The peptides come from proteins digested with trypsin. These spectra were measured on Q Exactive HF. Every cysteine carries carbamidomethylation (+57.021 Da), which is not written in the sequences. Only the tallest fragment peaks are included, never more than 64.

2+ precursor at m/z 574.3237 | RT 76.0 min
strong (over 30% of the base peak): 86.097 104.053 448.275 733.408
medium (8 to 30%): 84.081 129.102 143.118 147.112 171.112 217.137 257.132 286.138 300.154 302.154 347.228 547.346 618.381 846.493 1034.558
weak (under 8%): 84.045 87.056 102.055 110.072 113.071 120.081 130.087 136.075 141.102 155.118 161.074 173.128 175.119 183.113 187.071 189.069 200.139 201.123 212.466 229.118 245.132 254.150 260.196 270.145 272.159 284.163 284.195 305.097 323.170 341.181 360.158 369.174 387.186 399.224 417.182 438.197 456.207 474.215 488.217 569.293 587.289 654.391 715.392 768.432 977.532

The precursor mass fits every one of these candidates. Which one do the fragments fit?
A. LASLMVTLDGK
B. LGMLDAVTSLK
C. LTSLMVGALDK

Pick B, LGMLDAVTSLK.

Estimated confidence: 99%
Fragment assignments: 104.053 = imm. M; 86.097 = imm. L/I; 733.408 = y7; 448.275 = y4; 846.493 = y8; 171.112 = b2; 618.381 = y6; 347.228 = y3; 217.137 = ML-CO internal; 1034.558 = y10; 129.102 = y1-H2O; 302.154 = b3; 147.112 = y1; 547.346 = y5; 84.081 = imm. K-NH3; 286.138 = DAV internal; 143.118 = a2; 300.154 = LDA internal; 260.196 = y2; 130.087 = y1-NH3; 201.123 = VT internal; 187.071 = DA internal; 183.113 = VT-H2O internal; 189.069 = GM internal; 161.074 = GM-CO internal; 245.132 = ML internal; 977.532 = y9; 254.150 = AVT-H2O internal; 360.158 = MLD internal; 173.128 = VT-CO internal; 417.182 = GMLD internal; 229.118 = LD internal; 715.392 = y7-H2O; 387.186 = DAVT internal; 399.224 = LDAV internal; 272.159 = AVT internal